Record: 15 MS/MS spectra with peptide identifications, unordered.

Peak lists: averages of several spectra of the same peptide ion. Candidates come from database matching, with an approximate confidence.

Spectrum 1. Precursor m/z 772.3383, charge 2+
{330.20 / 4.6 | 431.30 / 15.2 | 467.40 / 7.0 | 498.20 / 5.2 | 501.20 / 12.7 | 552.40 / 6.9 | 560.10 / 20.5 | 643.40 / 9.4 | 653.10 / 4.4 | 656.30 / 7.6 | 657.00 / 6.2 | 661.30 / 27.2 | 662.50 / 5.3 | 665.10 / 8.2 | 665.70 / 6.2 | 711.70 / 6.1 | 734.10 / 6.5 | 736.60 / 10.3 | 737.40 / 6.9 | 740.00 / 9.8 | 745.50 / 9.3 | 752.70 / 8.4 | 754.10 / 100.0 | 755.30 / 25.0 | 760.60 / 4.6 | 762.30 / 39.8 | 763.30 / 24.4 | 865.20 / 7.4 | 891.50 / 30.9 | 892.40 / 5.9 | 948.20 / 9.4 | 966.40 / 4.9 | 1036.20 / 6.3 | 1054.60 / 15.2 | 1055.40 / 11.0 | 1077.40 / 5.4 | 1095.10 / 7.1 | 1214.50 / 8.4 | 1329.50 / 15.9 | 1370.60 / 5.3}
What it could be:
- TLDC(cam)YETTEQQR | firm
Modifications: carbamidomethylation on C4
Chemical formula: C62H98N18O26S
Explained intensity: 45%
Fragment annotation: 431.30 (y3); 560.10 (y4); 661.30 (y5); 762.30 (y6); 891.50 (y7); 1054.60 (y8); 1214.50 (y9); 1329.50 (y10); 665.10 (y10^2); 330.20 (b3); 653.10 (b5); 643.40 (y5-H2O); 656.30 (y10-H2O^2); 865.20 (b7-H2O); 966.40 (b8-H2O); 892.40 (y7+i); 1055.40 (y8+i)

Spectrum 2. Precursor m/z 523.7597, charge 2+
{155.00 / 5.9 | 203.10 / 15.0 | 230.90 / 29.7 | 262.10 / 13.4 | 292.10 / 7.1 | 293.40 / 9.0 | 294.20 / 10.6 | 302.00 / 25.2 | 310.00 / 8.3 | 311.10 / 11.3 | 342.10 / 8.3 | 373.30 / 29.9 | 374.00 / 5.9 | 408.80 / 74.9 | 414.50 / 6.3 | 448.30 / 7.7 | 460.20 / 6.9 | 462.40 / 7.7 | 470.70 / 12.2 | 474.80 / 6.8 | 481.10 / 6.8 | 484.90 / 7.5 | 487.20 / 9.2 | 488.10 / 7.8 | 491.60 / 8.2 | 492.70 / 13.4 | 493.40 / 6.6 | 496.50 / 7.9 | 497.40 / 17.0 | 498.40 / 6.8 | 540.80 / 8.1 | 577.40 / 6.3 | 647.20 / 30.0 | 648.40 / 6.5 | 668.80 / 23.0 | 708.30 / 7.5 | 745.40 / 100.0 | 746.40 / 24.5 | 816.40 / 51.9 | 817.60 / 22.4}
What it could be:
- VMAPAEC(cam)IR | firm
Modifications: carbamidomethylation on C7
Chemical formula: C43H75N13O13S2
Explained intensity: 58%
Fragment annotation: 448.30 (y3); 577.40 (y4); 745.40 (y6); 373.30 (y6^2); 816.40 (y7); 408.80 (y7^2); 230.90 (b2); 302.00 (b3); 203.10 (a2); 746.40 (y6+i); 817.60 (y7+i)

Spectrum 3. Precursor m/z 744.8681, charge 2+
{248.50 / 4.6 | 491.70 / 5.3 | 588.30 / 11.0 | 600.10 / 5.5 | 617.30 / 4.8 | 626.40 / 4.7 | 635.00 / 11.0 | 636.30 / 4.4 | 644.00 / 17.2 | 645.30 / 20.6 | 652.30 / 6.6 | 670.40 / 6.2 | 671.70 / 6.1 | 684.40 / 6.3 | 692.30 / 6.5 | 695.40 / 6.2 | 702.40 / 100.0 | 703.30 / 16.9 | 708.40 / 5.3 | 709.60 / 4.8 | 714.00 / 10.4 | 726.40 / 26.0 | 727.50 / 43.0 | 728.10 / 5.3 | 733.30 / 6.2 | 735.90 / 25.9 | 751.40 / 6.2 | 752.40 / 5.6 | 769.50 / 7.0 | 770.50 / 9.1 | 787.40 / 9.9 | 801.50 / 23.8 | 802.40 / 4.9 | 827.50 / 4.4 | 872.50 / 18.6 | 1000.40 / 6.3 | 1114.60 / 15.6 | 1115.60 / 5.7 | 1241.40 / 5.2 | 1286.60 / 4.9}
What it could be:
- TTTANQAVGGPDQTK | firm
Modifications: none
Chemical formula: C60H101N19O25
Explained intensity: 66%
Fragment annotation: 588.30 (y5); 645.30 (y6); 702.40 (y7); 801.50 (y8); 872.50 (y9); 1000.40 (y10); 1114.60 (y11); 1286.60 (y13); 644.00 (y13^2); 617.30 (b6); 787.40 (b8); 684.40 (y7-H2O); 635.00 (y13-H2O^2); 670.40 (b7-H2O); 769.50 (b8-H2O); 770.50 (b8-NH3); 827.50 (b9-NH3); 735.90 (precursor-H2O^2); 703.30 (y7+i); 802.40 (y8+i); 1115.60 (y11+i)

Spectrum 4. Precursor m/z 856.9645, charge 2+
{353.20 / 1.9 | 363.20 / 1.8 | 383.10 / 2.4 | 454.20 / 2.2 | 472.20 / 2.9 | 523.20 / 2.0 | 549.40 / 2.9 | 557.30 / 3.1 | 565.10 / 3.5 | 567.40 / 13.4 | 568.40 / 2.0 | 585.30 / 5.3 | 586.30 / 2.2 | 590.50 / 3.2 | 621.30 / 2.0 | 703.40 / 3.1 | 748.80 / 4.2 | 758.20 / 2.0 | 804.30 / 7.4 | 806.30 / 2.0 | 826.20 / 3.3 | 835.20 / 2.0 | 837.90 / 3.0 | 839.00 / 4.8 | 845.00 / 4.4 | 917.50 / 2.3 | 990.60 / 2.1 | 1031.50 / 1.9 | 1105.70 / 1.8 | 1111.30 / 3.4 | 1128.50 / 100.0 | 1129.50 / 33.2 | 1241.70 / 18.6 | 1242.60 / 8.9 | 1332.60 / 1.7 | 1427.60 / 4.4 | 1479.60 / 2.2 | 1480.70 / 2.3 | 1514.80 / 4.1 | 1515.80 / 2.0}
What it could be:
- TPSWLPNLTLNLESK | firm
Modifications: none
Chemical formula: C78H125N19O24
Explained intensity: 78%
Fragment annotation: 363.20 (y3); 703.40 (y6); 804.30 (y7); 917.50 (y8); 1128.50 (y10); 1241.70 (y11); 621.30 (y11^2); 1514.80 (y13); 472.20 (b4); 585.30 (b5); 454.20 (b4-H2O); 567.40 (b5-H2O); 557.30 (a5); 568.40 (b5-H2O+i); 586.30 (b5+i); 1129.50 (y10+i); 1242.60 (y11+i); 1515.80 (y13+i)

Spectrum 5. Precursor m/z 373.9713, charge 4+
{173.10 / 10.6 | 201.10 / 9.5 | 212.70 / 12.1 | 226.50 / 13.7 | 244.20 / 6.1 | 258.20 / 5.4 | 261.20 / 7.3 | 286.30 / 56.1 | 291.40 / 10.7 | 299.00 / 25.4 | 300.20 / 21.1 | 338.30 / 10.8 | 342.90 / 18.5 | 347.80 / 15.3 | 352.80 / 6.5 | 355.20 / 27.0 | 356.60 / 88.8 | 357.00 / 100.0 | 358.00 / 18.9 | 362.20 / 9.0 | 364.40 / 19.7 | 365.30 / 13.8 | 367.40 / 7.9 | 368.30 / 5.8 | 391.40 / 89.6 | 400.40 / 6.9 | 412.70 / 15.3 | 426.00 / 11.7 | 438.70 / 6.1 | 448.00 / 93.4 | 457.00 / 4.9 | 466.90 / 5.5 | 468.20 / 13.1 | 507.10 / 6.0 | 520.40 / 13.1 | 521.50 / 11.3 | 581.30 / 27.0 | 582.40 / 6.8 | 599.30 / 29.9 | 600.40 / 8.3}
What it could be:
- TRPPFISIISHPK | firm
Modifications: none
Chemical formula: C70H113N19O17
Explained intensity: 55%
Fragment annotation: 244.20 (y2); 468.20 (y4); 581.30 (y5); 391.40 (y7^2); 448.00 (y8^2); 299.00 (y8^3); 412.70 (y11^3); 258.20 (b2); 355.20 (b3); 599.30 (b5); 357.00 (b6^2); 400.40 (b7^2); 457.00 (b8^2); 438.70 (y8-H2O^2); 347.80 (y6^2 or b6-H2O^2); 582.40 (y5+i); 600.40 (b5+i)

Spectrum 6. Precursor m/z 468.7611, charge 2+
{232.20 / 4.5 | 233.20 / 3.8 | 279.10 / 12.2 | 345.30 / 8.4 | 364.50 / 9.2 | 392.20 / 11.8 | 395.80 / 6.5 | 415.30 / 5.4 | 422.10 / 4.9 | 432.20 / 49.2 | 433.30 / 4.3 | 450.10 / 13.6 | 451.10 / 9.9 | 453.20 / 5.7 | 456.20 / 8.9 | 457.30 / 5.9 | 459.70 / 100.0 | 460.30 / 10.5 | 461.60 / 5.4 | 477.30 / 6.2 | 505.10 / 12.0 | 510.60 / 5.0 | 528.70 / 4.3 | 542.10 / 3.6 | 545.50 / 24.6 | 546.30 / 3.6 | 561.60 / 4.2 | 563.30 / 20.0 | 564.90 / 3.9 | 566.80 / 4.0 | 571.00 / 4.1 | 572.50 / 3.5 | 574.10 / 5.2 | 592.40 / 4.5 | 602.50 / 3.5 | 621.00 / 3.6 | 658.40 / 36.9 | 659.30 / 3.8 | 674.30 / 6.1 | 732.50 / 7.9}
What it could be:
- YDLLSLGR | firm
Modifications: none
Chemical formula: C42H69N11O13
Explained intensity: 63%
Fragment annotation: 232.20 (y2); 345.30 (y3); 432.20 (y4); 545.50 (y5); 658.40 (y6); 279.10 (b2); 392.20 (b3); 505.10 (b4); 592.40 (b5); 415.30 (y4-NH3); 477.30 (a4); 459.70 (precursor-H2O^2); 433.30 (y4+i); 659.30 (y6+i)

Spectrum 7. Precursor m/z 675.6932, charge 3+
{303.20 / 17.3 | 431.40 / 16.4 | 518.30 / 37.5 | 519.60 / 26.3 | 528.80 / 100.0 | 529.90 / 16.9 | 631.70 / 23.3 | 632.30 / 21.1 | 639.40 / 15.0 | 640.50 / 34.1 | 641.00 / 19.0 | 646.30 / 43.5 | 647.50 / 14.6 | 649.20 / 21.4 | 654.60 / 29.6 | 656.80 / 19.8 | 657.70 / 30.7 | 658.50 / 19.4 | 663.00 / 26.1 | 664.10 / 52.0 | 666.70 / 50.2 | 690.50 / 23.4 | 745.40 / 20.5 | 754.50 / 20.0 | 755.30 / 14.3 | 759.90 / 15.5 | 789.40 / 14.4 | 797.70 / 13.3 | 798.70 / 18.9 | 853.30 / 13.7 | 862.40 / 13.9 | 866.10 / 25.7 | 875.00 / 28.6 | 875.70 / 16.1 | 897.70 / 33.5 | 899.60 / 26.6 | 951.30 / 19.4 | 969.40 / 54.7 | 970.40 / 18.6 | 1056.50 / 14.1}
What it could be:
- YISYLDTIPTLVQSQAGR | firm
Modifications: none
Chemical formula: C91H145N23O29
Explained intensity: 44%
Fragment annotation: 303.20 (y3); 518.30 (y5); 646.30 (y6); 745.40 (y7); 1056.50 (y10); 528.80 (y10^2); 875.00 (y16^2); 969.40 (b8); 641.00 (b11^2); 690.50 (b12^2); 754.50 (b13^2); 897.70 (b16^2); 866.10 (y16-H2O^2); 970.40 (b8+i)

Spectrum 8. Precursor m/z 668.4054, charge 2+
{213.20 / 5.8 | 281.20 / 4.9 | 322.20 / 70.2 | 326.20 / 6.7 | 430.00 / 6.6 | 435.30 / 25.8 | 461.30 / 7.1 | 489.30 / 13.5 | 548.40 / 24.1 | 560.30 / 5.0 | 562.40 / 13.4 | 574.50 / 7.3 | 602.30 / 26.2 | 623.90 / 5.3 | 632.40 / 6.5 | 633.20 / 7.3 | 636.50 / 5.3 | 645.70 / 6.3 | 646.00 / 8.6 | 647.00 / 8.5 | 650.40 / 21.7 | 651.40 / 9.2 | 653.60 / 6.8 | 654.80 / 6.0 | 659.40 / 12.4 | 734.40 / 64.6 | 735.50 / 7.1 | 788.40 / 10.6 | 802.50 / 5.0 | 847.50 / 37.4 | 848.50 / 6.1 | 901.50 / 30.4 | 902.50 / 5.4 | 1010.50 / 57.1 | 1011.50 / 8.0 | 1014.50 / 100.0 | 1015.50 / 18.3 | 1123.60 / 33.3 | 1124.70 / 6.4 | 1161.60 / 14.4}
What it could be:
- VLIYIADLLFR | firm
Modifications: none
Chemical formula: C66H106N14O15
Explained intensity: 83%
Fragment annotation: 322.20 (y2); 435.30 (y3); 548.40 (y4); 734.40 (y6); 847.50 (y7); 1010.50 (y8); 1123.60 (y9); 562.40 (y9^2); 213.20 (b2); 326.20 (b3); 489.30 (b4); 602.30 (b5); 788.40 (b7); 901.50 (b8); 1014.50 (b9); 1161.60 (b10); 461.30 (a4); 659.40 (precursor-H2O^2); 735.50 (y6+i); 848.50 (y7+i); 902.50 (b8+i); 1011.50 (y8+i); 1015.50 (b9+i); 1124.70 (y9+i)

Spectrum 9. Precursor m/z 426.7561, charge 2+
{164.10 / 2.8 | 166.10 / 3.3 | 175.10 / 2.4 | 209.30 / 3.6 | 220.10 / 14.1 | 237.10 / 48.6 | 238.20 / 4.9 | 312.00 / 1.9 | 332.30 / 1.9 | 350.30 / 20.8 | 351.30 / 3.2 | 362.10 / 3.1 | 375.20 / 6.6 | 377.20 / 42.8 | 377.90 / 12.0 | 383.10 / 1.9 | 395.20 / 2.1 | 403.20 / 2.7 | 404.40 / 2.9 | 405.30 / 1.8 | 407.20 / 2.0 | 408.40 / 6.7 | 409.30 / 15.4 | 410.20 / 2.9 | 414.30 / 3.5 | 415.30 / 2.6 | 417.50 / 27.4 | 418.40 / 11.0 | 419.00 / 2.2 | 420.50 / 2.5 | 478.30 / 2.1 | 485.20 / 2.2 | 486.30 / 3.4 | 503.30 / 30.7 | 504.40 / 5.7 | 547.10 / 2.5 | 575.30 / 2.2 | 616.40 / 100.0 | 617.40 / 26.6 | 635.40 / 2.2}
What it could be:
- VHIQSLR | firm
Modifications: none
Chemical formula: C37H65N13O10
Explained intensity: 71%
Fragment annotation: 175.10 (y1); 375.20 (y3); 503.30 (y4); 616.40 (y5); 377.20 (y6^2); 237.10 (b2); 350.30 (b3); 478.30 (b4); 485.20 (y4-H2O); 486.30 (y4-NH3); 220.10 (b2-NH3); 332.30 (b3-H2O); 351.30 (b3+i); 504.40 (y4+i); 617.40 (y5+i)

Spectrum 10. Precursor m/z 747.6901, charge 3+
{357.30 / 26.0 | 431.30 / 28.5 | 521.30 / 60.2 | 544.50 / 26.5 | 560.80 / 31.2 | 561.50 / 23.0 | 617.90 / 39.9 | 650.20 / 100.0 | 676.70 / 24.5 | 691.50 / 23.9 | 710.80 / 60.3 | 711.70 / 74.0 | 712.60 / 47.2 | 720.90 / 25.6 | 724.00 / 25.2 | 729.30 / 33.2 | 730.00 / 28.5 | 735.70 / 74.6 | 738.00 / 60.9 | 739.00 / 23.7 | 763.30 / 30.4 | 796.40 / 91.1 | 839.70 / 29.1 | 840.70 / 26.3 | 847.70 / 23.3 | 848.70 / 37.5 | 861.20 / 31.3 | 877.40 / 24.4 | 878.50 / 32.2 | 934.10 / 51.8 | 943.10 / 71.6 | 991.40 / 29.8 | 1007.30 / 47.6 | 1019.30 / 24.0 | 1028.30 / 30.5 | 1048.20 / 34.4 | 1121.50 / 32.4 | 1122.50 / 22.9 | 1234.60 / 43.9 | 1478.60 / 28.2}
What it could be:
- SVGLPTNAYFAIDEIEDDGSK | good
Modifications: none
Chemical formula: C98H149N23O37
Explained intensity: 47%
Fragment annotation: 521.30 (y5); 650.20 (y6); 763.30 (y7); 1007.30 (y9); 560.80 (y10^2); 943.10 (y17^2); 1028.30 (y19^2); 357.30 (b4); 1121.50 (b11); 561.50 (b11^2); 1234.60 (b12); 617.90 (b12^2); 1478.60 (b14); 796.40 (b15^2); 861.20 (b16^2); 1048.20 (b20^2); 1122.50 (b11+i)

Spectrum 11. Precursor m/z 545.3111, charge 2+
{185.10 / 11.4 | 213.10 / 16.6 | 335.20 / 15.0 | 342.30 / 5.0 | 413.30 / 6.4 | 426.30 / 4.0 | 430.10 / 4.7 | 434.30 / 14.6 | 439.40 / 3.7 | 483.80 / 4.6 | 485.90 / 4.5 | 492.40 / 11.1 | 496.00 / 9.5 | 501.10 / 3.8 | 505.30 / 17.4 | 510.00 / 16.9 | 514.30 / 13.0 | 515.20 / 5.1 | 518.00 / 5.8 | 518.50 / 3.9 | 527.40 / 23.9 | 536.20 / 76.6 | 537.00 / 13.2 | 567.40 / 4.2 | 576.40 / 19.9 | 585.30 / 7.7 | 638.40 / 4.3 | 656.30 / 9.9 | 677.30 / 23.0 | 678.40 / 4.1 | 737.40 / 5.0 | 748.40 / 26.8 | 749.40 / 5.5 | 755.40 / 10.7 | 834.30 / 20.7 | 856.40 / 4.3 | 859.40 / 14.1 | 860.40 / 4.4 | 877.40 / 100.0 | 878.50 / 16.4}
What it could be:
- VIEATAAVTSK | firm
Modifications: none
Chemical formula: C47H84N12O17
Explained intensity: 79%
Fragment annotation: 335.20 (y3); 434.30 (y4); 505.30 (y5); 576.40 (y6); 677.30 (y7); 748.40 (y8); 877.40 (y9); 439.40 (y9^2); 496.00 (y10^2); 213.10 (b2); 342.30 (b3); 413.30 (b4); 514.30 (b5); 585.30 (b6); 656.30 (b7); 755.40 (b8); 856.40 (b9); 859.40 (y9-H2O); 567.40 (b6-H2O); 638.40 (b7-H2O); 737.40 (b8-H2O); 185.10 (a2); 536.20 (precursor-H2O^2); 515.20 (b5+i); 678.40 (y7+i); 749.40 (y8+i); 878.50 (y9+i)

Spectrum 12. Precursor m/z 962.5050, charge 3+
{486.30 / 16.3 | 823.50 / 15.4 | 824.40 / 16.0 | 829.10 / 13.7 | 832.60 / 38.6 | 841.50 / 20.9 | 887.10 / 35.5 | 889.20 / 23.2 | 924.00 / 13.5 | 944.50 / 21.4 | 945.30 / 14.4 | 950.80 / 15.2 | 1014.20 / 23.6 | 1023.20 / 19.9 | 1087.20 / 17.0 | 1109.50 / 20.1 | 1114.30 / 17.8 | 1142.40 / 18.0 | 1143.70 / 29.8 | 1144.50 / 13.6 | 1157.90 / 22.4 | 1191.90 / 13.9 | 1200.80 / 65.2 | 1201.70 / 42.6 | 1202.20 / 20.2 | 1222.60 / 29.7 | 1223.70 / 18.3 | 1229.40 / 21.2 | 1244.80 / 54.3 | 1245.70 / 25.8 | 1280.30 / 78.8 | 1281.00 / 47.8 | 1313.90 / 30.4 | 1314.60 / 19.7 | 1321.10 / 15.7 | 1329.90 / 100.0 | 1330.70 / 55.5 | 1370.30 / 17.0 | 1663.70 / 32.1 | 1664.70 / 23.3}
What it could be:
- VQVASSSSILHIPHSLSGEDQINPEIK | firm
Modifications: none
Chemical formula: C125H205N35O43
Explained intensity: 75%
Fragment annotation: 486.30 (y4); 841.50 (y7); 1142.40 (y10); 1229.40 (y11); 1663.70 (y15); 832.60 (y15^2); 889.20 (y16^2); 1114.30 (y20^2); 1157.90 (y21^2); 1244.80 (y23^2); 1280.30 (y24^2); 1329.90 (y25^2); 887.10 (y25^3); 1109.50 (b11); 1222.60 (b12); 829.10 (b16^2); 1023.20 (b20^2); 1087.20 (b21^2); 1143.70 (b22^2); 1313.90 (b25^2); 1370.30 (b26^2); 824.40 (y7-NH3); 944.50 (a10); 823.50 (y15-H2O^2 or y7-H2O); 1014.20 (y18^2 or b20-H2O^2); 1200.80 (b23^2 or y22^2); 1321.10 (y25-NH3^2 or y25-H2O^2); 1223.70 (b12+i); 1664.70 (y15+i)

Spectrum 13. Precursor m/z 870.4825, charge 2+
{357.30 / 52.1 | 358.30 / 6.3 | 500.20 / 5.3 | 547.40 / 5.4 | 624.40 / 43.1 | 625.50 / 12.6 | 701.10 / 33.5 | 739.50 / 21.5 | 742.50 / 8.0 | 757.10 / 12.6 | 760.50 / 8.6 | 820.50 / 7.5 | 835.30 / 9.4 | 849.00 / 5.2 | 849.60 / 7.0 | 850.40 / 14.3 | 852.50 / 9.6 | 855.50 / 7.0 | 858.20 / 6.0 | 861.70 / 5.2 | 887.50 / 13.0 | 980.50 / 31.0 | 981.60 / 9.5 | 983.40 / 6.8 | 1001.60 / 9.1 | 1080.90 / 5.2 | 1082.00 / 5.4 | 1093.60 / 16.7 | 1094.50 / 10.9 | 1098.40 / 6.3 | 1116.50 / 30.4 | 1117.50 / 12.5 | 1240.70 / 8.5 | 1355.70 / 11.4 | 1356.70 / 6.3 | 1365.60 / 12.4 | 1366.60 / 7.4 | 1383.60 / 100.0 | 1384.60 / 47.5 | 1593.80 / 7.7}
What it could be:
- TPSVDFILQDPAVPIK | firm
Modifications: none
Chemical formula: C81H130N18O24
Explained intensity: 79%
Fragment annotation: 357.30 (y3); 624.40 (y6); 739.50 (y7); 980.50 (y9); 1093.60 (y10); 547.40 (y10^2); 1240.70 (y11); 1355.70 (y12); 500.20 (b5); 760.50 (b7); 1001.60 (b9); 1116.50 (b10); 1383.60 (b13); 1593.80 (b15); 850.40 (y8-NH3); 855.50 (b8-H2O); 983.40 (b9-H2O); 1098.40 (b10-H2O); 1365.60 (b13-H2O); 358.30 (y3+i); 625.50 (y6+i); 981.60 (y9+i); 1094.50 (y10+i); 1117.50 (b10+i); 1356.70 (y12+i); 1384.60 (b13+i)

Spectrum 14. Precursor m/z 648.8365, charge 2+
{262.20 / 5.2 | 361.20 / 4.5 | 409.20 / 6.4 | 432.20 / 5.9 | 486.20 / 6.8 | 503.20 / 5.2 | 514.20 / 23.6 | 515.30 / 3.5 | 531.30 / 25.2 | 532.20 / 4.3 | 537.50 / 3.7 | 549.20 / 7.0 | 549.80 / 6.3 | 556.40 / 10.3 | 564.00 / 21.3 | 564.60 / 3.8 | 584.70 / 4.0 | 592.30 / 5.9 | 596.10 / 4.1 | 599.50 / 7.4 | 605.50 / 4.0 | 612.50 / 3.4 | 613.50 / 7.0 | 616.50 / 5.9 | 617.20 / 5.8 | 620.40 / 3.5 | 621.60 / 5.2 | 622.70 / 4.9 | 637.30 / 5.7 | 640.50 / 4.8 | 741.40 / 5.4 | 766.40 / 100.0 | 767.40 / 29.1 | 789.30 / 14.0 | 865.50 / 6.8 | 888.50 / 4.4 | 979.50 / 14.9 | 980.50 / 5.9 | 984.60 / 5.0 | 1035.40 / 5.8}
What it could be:
- VAM(ox)NVPIFFDK | firm
Modifications: oxidation on M3
Chemical formula: C61H93N13O16S
Explained intensity: 70%
Fragment annotation: 262.20 (y2); 409.20 (y3); 556.40 (y4); 766.40 (y6); 865.50 (y7); 979.50 (y8); 564.00 (y9^2); 599.50 (y10^2); 432.20 (b4); 531.30 (b5); 741.40 (b7); 888.50 (b8); 1035.40 (b9); 514.20 (b5-NH3); 515.30 (b5-NH3+i); 532.20 (b5+i); 767.40 (y6+i); 980.50 (y8+i)

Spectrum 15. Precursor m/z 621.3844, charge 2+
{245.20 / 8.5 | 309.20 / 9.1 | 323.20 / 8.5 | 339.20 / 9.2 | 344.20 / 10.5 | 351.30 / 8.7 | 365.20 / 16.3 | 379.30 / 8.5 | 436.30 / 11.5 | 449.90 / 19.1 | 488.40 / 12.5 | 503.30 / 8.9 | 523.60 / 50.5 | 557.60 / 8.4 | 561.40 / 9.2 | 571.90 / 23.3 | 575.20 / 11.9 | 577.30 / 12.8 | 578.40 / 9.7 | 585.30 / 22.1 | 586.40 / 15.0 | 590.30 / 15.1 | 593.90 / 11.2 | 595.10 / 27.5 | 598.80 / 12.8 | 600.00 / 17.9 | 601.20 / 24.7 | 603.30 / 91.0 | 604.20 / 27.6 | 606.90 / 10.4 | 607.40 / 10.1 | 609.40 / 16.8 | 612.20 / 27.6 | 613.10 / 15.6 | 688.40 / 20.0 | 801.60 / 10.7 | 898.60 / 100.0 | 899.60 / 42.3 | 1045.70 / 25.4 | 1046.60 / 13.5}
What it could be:
- VPFPLSLILSR | firm
Modifications: none
Chemical formula: C60H100N14O14
Explained intensity: 44%
Fragment annotation: 488.40 (y4); 601.20 (y5); 688.40 (y6); 801.60 (y7); 898.60 (y8); 449.90 (y8^2); 1045.70 (y9); 523.60 (y9^2); 571.90 (y10^2); 344.20 (b3); 245.20 (y2-NH3); 899.60 (y8+i); 1046.60 (y9+i)

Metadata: Sample origin: Schizosaccharomyces pombe. Fragmentation method: CID. Fragments were measured at unit resolution, so match them within 0.5 m/z.